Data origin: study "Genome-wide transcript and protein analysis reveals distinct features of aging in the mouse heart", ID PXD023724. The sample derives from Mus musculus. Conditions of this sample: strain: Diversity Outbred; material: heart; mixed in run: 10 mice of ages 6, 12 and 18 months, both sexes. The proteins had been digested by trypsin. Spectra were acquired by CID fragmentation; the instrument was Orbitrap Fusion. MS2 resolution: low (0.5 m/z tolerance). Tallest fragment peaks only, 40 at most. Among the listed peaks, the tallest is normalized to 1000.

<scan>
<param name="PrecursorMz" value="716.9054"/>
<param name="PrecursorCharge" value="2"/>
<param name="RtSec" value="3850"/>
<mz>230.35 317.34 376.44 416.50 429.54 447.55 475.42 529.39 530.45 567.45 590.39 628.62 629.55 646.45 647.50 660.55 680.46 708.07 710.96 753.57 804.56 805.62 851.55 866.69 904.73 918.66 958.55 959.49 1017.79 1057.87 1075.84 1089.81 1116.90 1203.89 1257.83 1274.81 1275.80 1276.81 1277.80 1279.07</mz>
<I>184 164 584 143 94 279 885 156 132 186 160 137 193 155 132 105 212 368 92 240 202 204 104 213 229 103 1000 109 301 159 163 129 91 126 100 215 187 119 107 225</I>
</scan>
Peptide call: [+229.1629]-SSYIYDVK[+229.1629], probability 0.99
Calculated monoisotopic mass: 1431.8015 Da
Error: -3.7 ppm
Intensity explained: 47%
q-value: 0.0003
From protein: Trans-2,3-enoyl-CoA reductase-like (Tecrl, Q8BFZ1)
Position in protein: 163-170
Order taken from the database: S2-Y3
Assignments: b1 (317.34); y1 (376.44); y2 (475.42); b3 (567.45); y3 (590.39); b4 (680.46); precursor-H2O++ (708.07); y4 (753.57); y5 (866.69); b6 (958.55); b6 13C (959.49)